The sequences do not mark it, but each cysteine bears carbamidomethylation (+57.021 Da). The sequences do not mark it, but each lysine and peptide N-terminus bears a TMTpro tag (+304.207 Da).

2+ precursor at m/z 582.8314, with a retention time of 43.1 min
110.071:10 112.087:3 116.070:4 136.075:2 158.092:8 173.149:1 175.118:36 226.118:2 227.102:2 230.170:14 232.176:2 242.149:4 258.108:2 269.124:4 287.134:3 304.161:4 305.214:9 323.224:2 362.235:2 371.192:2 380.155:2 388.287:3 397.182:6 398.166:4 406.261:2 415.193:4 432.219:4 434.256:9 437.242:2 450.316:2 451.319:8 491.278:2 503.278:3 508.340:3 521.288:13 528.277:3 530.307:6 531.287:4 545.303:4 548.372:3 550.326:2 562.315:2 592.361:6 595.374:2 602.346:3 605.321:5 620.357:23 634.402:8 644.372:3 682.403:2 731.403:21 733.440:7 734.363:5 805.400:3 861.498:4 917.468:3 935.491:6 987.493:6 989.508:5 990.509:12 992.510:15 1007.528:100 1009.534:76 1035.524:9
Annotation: {"112.087": "R-NH3 immonium", "158.092": "y1-NH3", "175.118": "y1", "287.134": "y2-NH3", "304.161": "y2", "305.214": "cleaved tag", "371.192": "IQE internal", "406.261": "a1", "415.193": "y3-NH3", "432.219": "y3", "434.256": "b1", "503.278": "b2-H2O", "521.288": "b2", "528.277": "y4-NH3", "545.303": "y4", "592.361": "a3", "602.346": "b3-H2O", "620.357": "b3", "644.372": "y5", "731.403": "y6", "733.440": "b4", "861.498": "b5"}
Ranking: {"ESVIQER": 0.99}
Mods: only the fixed ones | Theoretical neutral mass: 1163.6471 Da | Error: +1.0 ppm | Bonds covered: 6 of 6 | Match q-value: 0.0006 | Observed mass: 1163.648 Da

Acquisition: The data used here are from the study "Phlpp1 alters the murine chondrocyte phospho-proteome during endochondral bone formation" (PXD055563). Material from Mus musculus was analysed. Experimental condition: material: chondrocytes; extract: total protein (unenriched); fraction: 02. The proteins had been digested by trypsin. MS instrument: Orbitrap Fusion Lumos.